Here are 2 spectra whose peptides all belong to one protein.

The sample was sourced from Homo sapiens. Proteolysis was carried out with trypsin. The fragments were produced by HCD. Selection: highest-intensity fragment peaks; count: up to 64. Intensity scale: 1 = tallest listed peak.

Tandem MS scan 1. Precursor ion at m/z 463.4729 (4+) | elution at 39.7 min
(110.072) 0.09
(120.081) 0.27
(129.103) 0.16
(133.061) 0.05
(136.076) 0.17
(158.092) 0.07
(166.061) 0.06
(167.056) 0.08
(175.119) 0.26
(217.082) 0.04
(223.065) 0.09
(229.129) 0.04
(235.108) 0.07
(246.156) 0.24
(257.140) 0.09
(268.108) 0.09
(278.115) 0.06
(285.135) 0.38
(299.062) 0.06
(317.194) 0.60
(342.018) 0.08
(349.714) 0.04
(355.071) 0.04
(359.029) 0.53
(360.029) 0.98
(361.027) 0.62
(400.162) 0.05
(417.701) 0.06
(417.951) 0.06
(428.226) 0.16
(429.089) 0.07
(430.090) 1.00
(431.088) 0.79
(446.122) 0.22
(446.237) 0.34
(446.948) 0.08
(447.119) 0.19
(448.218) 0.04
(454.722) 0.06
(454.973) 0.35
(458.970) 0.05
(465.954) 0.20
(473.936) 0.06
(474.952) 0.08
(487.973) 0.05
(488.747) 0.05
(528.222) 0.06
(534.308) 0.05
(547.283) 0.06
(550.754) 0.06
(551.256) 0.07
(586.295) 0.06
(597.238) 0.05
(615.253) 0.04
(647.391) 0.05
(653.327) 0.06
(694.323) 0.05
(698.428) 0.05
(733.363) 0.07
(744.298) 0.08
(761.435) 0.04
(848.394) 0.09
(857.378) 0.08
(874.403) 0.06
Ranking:
* FHN(deam)QSELKDFGTEAAR | 0.90
* FHNQ(deam)SELKDFGTEAAR | 0.10
The peaks do not settle the modification site.
What each peak is (best match): immonium H 110.072 | immonium F 120.081 | y1-NH3 158.092 | y1 175.119 | y2-NH3 229.129 | y2 246.156 | a2 257.140 | b2 285.135 | y3 317.194 | b3 400.162 | y4-H2O 428.226 | y4 446.237 | internal KDFG 448.218 | precursor-H2O⁴⁺ 458.970 | y9-H2O²⁺ 488.747 | b4 528.222 | y5 547.283 | b9²⁺ 550.754 | b9²⁺ 13C 551.256 | y6-H2O 586.295 | b5-H2O 597.238 | b5 615.253 | y12-H2O²⁺ 653.327 | b12-H2O²⁺ 694.323 | y7-H2O 733.363 | b6 744.298 | y8-H2O 848.394 | b7 857.378

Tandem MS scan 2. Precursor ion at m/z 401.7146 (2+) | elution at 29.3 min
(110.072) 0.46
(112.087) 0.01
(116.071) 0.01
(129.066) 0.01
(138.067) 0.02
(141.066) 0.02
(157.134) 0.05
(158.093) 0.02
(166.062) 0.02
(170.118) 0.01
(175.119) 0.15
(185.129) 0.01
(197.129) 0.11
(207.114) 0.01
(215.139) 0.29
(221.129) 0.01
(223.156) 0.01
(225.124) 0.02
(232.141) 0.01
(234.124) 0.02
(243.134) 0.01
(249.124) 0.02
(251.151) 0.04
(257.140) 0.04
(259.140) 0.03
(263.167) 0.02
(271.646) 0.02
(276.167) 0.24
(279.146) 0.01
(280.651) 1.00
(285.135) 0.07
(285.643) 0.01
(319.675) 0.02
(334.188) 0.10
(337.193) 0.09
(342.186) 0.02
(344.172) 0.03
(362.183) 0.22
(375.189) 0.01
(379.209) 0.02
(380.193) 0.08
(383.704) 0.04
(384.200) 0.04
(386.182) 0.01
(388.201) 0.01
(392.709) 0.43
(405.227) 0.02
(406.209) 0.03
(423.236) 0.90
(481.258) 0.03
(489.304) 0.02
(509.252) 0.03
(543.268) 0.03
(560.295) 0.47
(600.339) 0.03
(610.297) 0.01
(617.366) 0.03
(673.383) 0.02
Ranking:
* ELHFTR | 0.99
What each peak is: immonium H 110.072 | immonium R-NH3 112.087 | y1-NH3 158.093 | y1 175.119 | a2 215.139 | internal FT-CO 221.129 | internal LH-CO 223.156 | b2-H2O 225.124 | b2 243.134 | internal FT 249.124 | internal LH 251.151 | internal HF-CO 257.140 | y2-NH3 259.140 | y4-H2O²⁺ 271.646 | y2 276.167 | y4²⁺ 280.651 | internal HF 285.135 | y5²⁺ 337.193 | b3-H2O 362.183 | b3 380.193 | internal HFT 386.182 | precursor-H2O²⁺ 392.709 | y3-H2O 405.227 | y3-NH3 406.209 | y3 423.236 | b4-H2O 509.252 | y4-NH3 543.268 | y4 560.295 | b5-H2O 610.297 | y5 673.383

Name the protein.
Sclerostin (SOST, Q9BQB4).

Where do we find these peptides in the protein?
ELHFTR (82-87), FHNQSELKDFGTEAAR (173-188).

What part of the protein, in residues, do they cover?
covered=22; length=213 residues; coverage=10%